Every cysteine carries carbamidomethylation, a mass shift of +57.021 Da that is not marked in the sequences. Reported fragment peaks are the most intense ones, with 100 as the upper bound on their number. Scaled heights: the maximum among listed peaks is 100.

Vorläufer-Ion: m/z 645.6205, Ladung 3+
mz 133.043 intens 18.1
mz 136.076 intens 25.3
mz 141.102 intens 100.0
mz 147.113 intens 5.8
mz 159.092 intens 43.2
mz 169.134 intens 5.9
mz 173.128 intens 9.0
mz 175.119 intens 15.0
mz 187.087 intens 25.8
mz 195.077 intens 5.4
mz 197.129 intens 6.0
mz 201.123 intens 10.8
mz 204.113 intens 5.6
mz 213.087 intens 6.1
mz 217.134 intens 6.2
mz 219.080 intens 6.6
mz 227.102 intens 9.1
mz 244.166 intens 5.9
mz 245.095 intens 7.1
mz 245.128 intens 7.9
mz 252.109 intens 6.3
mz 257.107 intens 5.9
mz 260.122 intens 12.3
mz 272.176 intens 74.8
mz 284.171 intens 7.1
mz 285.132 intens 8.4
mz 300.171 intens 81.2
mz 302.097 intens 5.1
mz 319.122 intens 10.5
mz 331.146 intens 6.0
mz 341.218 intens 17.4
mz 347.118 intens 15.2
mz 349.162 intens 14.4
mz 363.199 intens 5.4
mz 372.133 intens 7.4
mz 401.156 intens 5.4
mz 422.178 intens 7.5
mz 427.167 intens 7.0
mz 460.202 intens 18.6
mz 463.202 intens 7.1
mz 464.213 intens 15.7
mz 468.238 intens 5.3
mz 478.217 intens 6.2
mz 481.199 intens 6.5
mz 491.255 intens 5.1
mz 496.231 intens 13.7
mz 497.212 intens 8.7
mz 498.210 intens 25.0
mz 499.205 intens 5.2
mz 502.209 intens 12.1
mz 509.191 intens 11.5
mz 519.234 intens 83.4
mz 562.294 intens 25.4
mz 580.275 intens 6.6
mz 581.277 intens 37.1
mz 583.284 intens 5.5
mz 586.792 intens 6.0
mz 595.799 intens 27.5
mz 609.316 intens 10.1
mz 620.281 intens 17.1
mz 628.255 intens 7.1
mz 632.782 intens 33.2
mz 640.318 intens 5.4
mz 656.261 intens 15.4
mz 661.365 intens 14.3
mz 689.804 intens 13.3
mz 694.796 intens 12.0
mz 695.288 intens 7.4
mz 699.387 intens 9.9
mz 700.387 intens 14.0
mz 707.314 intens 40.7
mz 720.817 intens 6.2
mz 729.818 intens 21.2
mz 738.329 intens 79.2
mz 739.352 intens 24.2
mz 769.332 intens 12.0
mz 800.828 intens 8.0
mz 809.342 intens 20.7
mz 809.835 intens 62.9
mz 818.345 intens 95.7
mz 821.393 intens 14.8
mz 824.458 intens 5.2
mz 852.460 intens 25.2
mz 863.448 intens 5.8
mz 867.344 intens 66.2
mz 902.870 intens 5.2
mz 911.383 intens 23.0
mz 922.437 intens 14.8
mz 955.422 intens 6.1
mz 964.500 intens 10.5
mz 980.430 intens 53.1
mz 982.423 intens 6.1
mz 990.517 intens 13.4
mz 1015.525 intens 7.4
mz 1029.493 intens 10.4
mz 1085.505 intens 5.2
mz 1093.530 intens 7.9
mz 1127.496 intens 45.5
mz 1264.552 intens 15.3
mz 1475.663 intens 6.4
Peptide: IWCPNHFICSTPSCR - 99%
Chemical formula: C83H123N25O23S3; Precursor error: +0.6 ppm; Cleavages seen: 13 of 14; From protein: PDZ and LIM domain protein Zasp (PSYICH_LOCUS8488, A0A9P0CZ39); Position in protein: 1389-1403; Organism: Psylliodes chrysocephalus; Observed mass: 1933.840 Da
Peak labels: Imm-C(cam) = 133.043, Imm-W = 159.092, y1 = 175.119, internal NH = 252.109, y4++ = 260.122, a2 = 272.176, internal HF = 285.132, b2 = 300.171, internal WC-CO = 319.122, internal WC = 347.118, internal PNH = 349.162, internal CPN = 372.133, y3 = 422.178, b3 = 460.202, b7++ = 478.217, internal PNHF = 496.231, y4-NH3 = 502.209, internal CPNH = 509.191, y4 = 519.234, internal PNHFI = 609.316, y5 = 620.281, y10++ = 632.782, y11++ = 689.804, y6 = 707.314, y12-NH3++ = 729.818, y12++ = 738.329, y13-H2O++ = 809.342, y13-NH3++ = 809.835, y13++ = 818.345, y7 = 867.344, y14-NH3++ = 902.870, y14++ = 911.383, b7 = 955.422, y8 = 980.430, y9 = 1127.496, y10 = 1264.552, y12 = 1475.663
Another precursor seems to contribute: VRPDDVGLYTCVAQTSR, 3+, precursor 646.32. Ions: y3 = 363.199, y4 = 491.255, y5 = 562.294, b5 = 583.284, y6 = 661.365, y7 = 821.393, b8 = 852.460, y8 = 922.437, b9 = 1015.525, y9 = 1085.505

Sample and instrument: The sample was prepared from Psylliodes chrysocephalus. The sample: material: whole body, adult females (pool of 4). Digestion enzyme: trypsin. Instrument used: Q Exactive. Fragmentation used: HCD.